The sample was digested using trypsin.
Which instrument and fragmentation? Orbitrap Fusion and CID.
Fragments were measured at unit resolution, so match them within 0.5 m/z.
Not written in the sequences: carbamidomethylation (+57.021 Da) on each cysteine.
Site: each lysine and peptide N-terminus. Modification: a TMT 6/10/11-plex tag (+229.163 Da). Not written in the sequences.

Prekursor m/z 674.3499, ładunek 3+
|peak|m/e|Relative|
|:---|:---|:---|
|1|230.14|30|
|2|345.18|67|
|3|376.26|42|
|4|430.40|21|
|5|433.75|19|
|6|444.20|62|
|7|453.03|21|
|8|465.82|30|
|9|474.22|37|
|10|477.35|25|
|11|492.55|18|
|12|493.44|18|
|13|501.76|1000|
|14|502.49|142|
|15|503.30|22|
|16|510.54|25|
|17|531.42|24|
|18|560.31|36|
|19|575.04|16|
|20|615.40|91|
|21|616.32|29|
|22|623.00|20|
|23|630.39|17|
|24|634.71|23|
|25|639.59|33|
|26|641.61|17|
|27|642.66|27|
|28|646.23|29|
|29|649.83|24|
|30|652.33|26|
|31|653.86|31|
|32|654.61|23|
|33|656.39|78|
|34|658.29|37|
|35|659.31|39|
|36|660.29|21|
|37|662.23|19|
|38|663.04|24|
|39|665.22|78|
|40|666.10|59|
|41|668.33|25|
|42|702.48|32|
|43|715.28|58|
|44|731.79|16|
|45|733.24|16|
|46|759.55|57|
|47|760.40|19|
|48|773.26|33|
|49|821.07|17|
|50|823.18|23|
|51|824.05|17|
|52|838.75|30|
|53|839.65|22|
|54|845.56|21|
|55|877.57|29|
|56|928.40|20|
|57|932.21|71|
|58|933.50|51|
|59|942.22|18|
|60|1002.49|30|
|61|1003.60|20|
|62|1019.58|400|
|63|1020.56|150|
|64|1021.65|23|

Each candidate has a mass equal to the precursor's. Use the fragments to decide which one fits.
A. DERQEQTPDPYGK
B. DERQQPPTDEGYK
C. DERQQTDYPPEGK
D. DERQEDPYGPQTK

Option D: DERQEDPYGPQTK. b and y ions that find a matching peak: 11 for A, 8 for B, 9 for C and 16 for D.

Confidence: high
Marked peaks: [(501.76, "b6++"), (1019.58, "y7"), (1020.56, "y7 isotope"), (345.18, "b1"), (444.20, "b5++"), (759.55, "y5"), (376.26, "y1"), (474.22, "b2"), (702.48, "y4"), (1002.49, "b6"), (477.35, "y2"), (1003.60, "b6 isotope"), (760.40, "y5 isotope"), (630.39, "b3")]